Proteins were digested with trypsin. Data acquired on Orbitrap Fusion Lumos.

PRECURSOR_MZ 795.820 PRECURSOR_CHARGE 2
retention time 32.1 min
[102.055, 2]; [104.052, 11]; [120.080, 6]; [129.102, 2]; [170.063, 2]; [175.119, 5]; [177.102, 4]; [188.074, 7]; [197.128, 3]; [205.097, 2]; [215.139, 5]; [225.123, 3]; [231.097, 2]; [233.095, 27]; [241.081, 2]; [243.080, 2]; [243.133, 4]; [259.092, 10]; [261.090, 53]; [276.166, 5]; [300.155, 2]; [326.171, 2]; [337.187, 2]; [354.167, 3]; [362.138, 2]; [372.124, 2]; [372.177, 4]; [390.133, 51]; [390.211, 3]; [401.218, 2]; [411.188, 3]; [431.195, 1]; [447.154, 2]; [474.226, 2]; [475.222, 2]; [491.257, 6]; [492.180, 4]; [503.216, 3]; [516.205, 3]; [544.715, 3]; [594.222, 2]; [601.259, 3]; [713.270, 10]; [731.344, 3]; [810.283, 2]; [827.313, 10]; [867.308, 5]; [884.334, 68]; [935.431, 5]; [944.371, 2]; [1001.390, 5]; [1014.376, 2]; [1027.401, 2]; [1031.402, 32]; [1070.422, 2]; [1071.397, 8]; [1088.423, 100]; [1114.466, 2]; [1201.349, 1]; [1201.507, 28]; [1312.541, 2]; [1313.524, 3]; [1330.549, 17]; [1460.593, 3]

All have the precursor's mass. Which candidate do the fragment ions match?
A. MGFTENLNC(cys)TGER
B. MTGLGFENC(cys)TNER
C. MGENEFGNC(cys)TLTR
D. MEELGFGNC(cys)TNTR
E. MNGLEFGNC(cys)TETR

Candidate D, MEELGFGNC(cys)TNTR.

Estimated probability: 0.90
Peak identities: y9+ at 1088.423 | y7+ at 884.334 | b2+ at 261.090 | b3+ at 390.133 | y8+ at 1031.402 | y10+ at 1201.507 | a2+ at 233.095 | y11+ at 1330.549 | imm M at 104.052 | y6+ at 827.313 | int EE at 259.092 | y5+ at 713.270 | y9-NH3+ at 1071.397 | imm F at 120.080 | y4+ at 491.257 | y2+ at 276.166 | y1+ at 175.119 | int EL-CO at 215.139 | y7-NH3+ at 867.308 | int GF-CO at 177.102 | int EL at 243.133 | int EEL at 372.177 | y9++ at 544.715 | int EEL-H2O at 354.167 | y8++ at 516.205 | int EL-H2O at 225.123 | b4+ at 503.216 | y3+ at 390.211 | y10++ at 601.259 | y11-NH3+ at 1313.524 | a3+ at 362.138 | int ELG at 300.155 | y8-NH3+ at 1014.376 | y11-H2O+ at 1312.541 | imm E at 102.055 | int GF at 205.097 | b3-H2O+ at 372.124 | a4+ at 475.222 | b2-H2O+ at 243.080 | y6-NH3+ at 810.283 | y9-H2O+ at 1070.422 | int EE-H2O at 241.081 | y4-NH3+ at 474.226 | int EE-CO at 231.097